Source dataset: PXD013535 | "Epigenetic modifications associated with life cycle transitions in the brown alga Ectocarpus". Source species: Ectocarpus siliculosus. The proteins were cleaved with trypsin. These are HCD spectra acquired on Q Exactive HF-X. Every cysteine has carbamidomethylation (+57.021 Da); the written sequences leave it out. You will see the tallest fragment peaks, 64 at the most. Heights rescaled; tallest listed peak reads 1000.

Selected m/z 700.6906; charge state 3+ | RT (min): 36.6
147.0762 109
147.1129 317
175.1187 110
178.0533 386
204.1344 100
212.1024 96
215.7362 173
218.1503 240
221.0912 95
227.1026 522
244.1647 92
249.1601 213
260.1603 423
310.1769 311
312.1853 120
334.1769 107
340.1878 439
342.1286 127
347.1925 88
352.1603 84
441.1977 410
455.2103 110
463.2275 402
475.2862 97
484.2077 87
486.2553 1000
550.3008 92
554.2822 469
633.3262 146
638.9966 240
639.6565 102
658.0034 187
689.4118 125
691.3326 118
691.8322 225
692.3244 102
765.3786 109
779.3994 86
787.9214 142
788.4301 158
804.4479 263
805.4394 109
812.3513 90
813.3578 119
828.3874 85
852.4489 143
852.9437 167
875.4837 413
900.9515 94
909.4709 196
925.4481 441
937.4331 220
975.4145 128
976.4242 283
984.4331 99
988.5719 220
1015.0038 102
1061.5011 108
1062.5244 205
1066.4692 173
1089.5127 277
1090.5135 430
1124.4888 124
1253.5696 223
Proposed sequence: AGGPNEDTNKQLADTIKEAK (prob. 99%)
Modified residues: none | Share of listed intensity explained: 28% | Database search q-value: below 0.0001 | From protein: Uncharacterized protein (Esi_0009_0144, D8LTS7) | Organism: Ectocarpus siliculosus | Precursor neutral mass: 2099.050 Da | Order not shown by the fragments: D7-K10, T15-I16
Annotation:
y8+: 875.48
y1+: 147.11
y7+: 804.45
y17+++: 639.00
y2+: 218.15
y9+: 988.57
y16++: 909.47
y18+++: 658.00
y15++ iso1: 852.94
y14++ iso1: 788.43
y15++: 852.45
y14++: 787.92
y6+: 689.41
y19++: 1015.00
b10+: 984.43
y4+: 475.29
internal-GGP: 212.10
y16-NH3++: 900.95
y10-NH3++: 550.30
y3+: 347.19
b10-NH3++: 484.21
y14-NH3++: 779.40